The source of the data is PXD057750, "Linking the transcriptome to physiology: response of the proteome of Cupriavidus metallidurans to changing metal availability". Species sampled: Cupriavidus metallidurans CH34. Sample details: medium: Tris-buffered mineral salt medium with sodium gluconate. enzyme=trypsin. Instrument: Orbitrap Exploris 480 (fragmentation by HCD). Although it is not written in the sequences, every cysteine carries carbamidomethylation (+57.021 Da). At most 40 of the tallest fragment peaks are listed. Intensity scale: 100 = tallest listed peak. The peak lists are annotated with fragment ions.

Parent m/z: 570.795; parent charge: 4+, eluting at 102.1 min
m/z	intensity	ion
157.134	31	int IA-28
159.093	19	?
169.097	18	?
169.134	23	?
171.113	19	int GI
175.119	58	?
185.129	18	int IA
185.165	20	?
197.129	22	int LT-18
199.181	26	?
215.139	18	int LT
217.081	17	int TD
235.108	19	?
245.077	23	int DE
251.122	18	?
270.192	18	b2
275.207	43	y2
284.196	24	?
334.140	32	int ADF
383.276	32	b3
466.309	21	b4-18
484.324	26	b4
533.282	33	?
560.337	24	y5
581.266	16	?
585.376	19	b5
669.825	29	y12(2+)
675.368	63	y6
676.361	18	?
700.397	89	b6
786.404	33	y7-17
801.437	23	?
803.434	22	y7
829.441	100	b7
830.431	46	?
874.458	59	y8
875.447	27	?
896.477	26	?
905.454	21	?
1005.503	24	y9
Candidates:
1. RLLTTDEIADFMAQN[Deamidated]GIDKK 0.98
Mods: deamidation on N15
Backbone bonds with an ion: 13 of 19
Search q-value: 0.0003
Protein match: Thiol:disulfide interchange protein (dsbA, Q1LS92)
Position in protein: 125-144